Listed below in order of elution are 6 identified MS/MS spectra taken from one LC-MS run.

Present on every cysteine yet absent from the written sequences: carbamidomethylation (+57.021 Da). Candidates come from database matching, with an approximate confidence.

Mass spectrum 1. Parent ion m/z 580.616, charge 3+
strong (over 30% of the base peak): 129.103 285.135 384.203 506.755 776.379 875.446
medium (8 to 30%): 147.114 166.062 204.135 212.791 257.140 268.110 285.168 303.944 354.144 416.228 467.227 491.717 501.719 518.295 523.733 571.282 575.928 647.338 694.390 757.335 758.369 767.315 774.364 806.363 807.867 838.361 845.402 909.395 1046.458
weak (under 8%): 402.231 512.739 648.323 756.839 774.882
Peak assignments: 147.114 (y1 +K) | 767.315 (y6) | 838.361 (y7 +A) | 909.395 (y8 +A) | 1046.458 (y9 +H) | 523.733 (y9²⁺) | 756.839 (y13²⁺) | 806.363 (y14²⁺ +V) | 694.390 (b6) | 416.228 (b7²⁺ +H) | 129.103 (y1-H2O) | 774.364 (y7-CH4SO) | 757.335 (y13²⁺ M+1)
Suggested sequence: KVDTHIHAAACM[Oxidation]NQK
Reliability: good, 90%
Likely also present: FHVEEEGKGK/2 at m/z 580.29, with 204.135 (y2) | 285.135 (b2) | 384.203 (b3) | 518.295 (y5) | 647.338 (y6) | 776.379 (y7) | 875.446 (y8)

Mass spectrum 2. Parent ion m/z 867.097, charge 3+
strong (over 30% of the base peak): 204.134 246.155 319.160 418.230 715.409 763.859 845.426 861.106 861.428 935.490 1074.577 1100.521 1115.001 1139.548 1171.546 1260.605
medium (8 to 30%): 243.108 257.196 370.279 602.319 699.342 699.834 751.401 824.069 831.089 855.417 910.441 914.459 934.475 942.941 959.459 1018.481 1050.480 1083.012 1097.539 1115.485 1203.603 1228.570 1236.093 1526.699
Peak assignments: 204.134 (y2 +GK) | 319.160 (y3 +D) | 418.230 (y4 +V) | 751.401 (y7 +SFV) | 914.459 (y8 +Y) | 1100.521 (y10 +GE) | 1228.570 (y11 +Q) | 243.108 (b2 +QN) | 959.459 (b17-H2O²⁺) | 1083.012 (b19-NH3²⁺) | 861.428 (precursor-NH3³⁺)
Suggested sequence: QNLTVKDVTKEDQGEYSFVVDGK
Reliability: good, 90%

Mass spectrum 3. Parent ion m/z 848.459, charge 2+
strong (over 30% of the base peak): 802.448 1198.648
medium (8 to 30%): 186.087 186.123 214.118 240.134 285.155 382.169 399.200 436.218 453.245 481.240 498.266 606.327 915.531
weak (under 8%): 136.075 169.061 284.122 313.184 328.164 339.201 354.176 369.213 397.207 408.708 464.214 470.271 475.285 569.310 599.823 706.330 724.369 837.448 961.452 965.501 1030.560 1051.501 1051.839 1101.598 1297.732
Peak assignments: 475.285 (y4) | 606.327 (y5 +M) | 802.448 (y7 +PV) | 915.531 (y8 +I) | 1030.560 (y9 +D) | 1101.598 (y10 +A) | 1198.648 (y11 +P) | 599.823 (y11²⁺) | 186.087 (b2 +AN) | 285.155 (b3 +V) | 399.200 (b4 +N) | 498.266 (b5 +V) | 169.061 (b2-NH3) | 382.169 (b4-NH3) | 481.240 (b5-NH3) | 470.271 (a5) | 186.123 (int NV-CO) | 214.118 (int NV) | 284.122 (int PAD) | 313.184 (int VNV) | 328.164 (int NVN) | 397.207 (int PADI) | 569.310 (int PVMLQ)
Suggested sequence: ANVNVPADIPVMLQSK
Reliability: firm, 99%

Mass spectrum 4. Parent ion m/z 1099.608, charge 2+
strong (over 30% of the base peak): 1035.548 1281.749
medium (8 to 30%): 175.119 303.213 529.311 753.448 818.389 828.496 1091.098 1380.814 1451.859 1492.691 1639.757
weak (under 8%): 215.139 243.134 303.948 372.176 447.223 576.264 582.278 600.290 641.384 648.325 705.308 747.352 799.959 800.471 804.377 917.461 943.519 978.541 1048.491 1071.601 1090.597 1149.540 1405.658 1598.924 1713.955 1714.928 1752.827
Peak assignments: 175.119 (y1 +R) | 303.213 (y2 +K) | 529.311 (y4 +PE) | 828.496 (y7 +VTV) | 943.519 (y8 +D) | 1071.601 (y9 +K) | 1281.749 (y11 +PL) | 641.384 (y11²⁺) | 1380.814 (y12 +V) | 1451.859 (y13 +A) | 1598.924 (y14 +F) | 799.959 (y14²⁺) | 1713.955 (y15 +D) | 978.541 (y17²⁺ +EL) | 243.134 (b2 +EI) | 372.176 (b3 +E) | 600.290 (b5 +LD) | 747.352 (b6 +F) | 818.389 (b7 +A) | 917.461 (b8 +V) | 582.278 (b5-H2O) | 215.139 (a2) | 1090.597 (precursor-H2O²⁺) | 1091.098 (precursor-NH3²⁺) | 447.223 (int LDFA)
Suggested sequence: EIELDFAVPLKDVTVPEKR
Reliability: firm, 99%

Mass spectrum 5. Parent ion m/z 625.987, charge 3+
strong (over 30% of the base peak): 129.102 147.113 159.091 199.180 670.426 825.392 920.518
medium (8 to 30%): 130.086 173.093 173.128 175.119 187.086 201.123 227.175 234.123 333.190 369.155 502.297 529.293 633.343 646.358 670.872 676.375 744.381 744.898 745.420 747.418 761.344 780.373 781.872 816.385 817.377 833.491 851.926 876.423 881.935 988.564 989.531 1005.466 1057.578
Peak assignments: 147.113 (y1 +K) | 502.297 (y4 +NQL) | 633.343 (y5 +M) | 876.423 (y7 +DQ) | 1005.466 (y8 +E) | 529.293 (b5) | 129.102 (y1-H2O) | 130.086 (y1-NH3)
Suggested sequence: SSIQITGALEDQMNQLK
Reliability: good, 90%

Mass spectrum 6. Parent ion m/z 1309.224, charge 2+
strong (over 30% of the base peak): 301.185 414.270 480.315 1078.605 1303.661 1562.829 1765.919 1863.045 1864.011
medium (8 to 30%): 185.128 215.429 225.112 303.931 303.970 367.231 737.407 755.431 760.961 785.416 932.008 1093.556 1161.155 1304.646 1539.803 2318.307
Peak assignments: 301.185 (y3 +PGK) | 414.270 (y4 +L) | 1078.605 (y10) | 1863.045 (y17) | 185.128 (b2 +AL) | 755.431 (b7) | 1765.919 (b16) | 932.008 (b17²⁺ +P) | 480.315 (b5-H2O) | 737.407 (b7-H2O) | 367.231 (int VLPG)
Suggested sequence: ALLTVQEPPSFVKEPEPLEVLPGK
Reliability: good, 90%

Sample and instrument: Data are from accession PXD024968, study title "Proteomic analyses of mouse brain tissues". The sample was sourced from Mus musculus. Protease used: trypsin. Fragment spectra were generated by HCD and measured on Q Exactive HF.